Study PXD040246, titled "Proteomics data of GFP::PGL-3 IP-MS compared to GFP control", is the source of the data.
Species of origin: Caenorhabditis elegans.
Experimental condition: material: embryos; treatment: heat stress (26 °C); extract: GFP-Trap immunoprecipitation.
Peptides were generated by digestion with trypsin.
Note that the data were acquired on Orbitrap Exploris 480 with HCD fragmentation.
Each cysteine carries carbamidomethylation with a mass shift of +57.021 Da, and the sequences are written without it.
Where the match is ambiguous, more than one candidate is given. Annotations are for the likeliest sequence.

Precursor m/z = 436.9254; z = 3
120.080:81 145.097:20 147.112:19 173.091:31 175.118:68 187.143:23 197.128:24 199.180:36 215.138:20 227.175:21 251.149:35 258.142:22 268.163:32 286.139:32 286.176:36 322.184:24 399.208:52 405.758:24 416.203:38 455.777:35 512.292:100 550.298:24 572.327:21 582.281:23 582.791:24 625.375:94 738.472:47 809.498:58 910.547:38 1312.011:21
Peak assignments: 145.097 -> internal-TA-CO | 173.091 -> internal-TA | 175.118 -> y1+ | 187.143 -> internal-IT-CO | 197.128 -> internal-IT-H2O | 199.180 -> internal-II-CO | 215.138 -> internal-IT | 227.175 -> internal-II | 258.142 -> a3+ | 268.163 -> internal-ITA-H2O | 286.139 -> b3+ | 286.176 -> internal-ITA | 399.208 -> y3+ | 455.777 -> y8++ | 512.292 -> y4+ | 625.375 -> y5+ | 809.498 -> y7+
Assignment: DGIITALLISHR - 99%
Cleavages seen: 7 of 11 | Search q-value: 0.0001 | Order not shown by the fragments: D1-I3, A6-L7, S10-H11